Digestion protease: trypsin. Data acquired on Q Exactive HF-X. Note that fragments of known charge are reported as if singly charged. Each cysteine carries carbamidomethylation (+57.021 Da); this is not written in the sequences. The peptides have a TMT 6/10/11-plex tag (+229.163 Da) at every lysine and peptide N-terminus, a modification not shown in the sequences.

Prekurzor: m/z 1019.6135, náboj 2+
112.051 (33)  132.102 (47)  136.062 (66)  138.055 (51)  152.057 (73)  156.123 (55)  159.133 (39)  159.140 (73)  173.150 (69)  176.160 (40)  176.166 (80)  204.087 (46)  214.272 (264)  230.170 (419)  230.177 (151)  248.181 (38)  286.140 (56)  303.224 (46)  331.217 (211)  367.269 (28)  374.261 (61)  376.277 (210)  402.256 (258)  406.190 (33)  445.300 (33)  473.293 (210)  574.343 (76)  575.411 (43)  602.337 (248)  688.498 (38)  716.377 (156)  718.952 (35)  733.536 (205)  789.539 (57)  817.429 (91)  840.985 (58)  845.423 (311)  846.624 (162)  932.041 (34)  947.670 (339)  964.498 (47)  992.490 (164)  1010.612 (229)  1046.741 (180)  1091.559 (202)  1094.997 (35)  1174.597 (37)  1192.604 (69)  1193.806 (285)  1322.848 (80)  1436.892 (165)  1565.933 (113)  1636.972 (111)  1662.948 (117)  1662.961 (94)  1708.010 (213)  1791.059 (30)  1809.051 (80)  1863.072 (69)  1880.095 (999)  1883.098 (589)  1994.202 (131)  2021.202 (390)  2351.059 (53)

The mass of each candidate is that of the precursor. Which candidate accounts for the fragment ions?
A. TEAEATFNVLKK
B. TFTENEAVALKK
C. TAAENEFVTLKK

C

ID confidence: 99%
Peak labels: 376.277: y1 | 733.536: y2 | 846.624: y3 | 947.670: y4 | 1046.741: y5 | 1193.806: y6 | 1322.848: y7 | 1436.892: y8 | 718.952: y8²⁺ | 1565.933: y9 | 1636.972: y10 | 1708.010: y11 | 331.217: b1 | 402.256: b2 | 473.293: b3 | 602.337: b4 | 716.377: b5 | 845.423: b6 | 992.490: b7 | 1091.559: b8 | 1192.604: b9 | 1662.948: b11 | 1174.597: b9-H2O | 303.224: a1 | 374.261: a2 | 445.300: a3 | 574.343: a4 | 817.429: a6 | 964.498: a7 | 1010.612: precursor-H2O²⁺ | 230.170: whole tag